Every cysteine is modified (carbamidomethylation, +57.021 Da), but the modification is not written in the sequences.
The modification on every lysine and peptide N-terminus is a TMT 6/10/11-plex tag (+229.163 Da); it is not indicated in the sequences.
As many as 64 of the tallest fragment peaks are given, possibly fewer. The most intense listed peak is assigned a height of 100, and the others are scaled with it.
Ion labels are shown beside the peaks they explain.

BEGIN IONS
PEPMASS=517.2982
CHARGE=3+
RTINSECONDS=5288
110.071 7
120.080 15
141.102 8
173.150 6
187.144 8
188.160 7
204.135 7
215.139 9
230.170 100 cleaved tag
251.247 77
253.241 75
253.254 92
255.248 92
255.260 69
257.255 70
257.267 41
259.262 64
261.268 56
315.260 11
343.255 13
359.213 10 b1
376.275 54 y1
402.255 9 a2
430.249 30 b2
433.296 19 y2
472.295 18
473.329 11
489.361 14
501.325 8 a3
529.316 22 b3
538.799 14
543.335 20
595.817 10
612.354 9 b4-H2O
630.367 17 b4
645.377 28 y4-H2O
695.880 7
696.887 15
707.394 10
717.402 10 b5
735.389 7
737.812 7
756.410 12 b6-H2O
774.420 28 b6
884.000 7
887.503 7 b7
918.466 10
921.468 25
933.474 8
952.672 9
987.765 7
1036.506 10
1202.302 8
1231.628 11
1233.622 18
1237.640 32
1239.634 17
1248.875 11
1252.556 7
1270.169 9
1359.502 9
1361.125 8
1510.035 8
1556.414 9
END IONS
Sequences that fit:
1) EAVTSGLETGK | 99%
PTMs: only the fixed ones; Formula: C61[13C]8H118N14[15N]2O23; Theoretical neutral mass: 1548.8765 Da; Bond coverage: 9 of 10; Protein match: Uncharacterized protein (MGAL_10B050894, A0A8B6H2S7); Location: 66-76; Protein's organism: Mytilus galloprovincialis; Order taken from the database: E8-T9

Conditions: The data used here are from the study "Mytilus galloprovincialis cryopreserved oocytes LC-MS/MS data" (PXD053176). Taxon: Mytilus galloprovincialis. Sample details: material: oocytes; multiplexed conditions: seawater control, DMSO 1.5 M, ethylene glycol 1.5 M, each cryoprotectant with flash freezing or monitored slow freezing; fraction: 3. Cleavage enzyme: trypsin. Measured on LTQ Orbitrap Elite.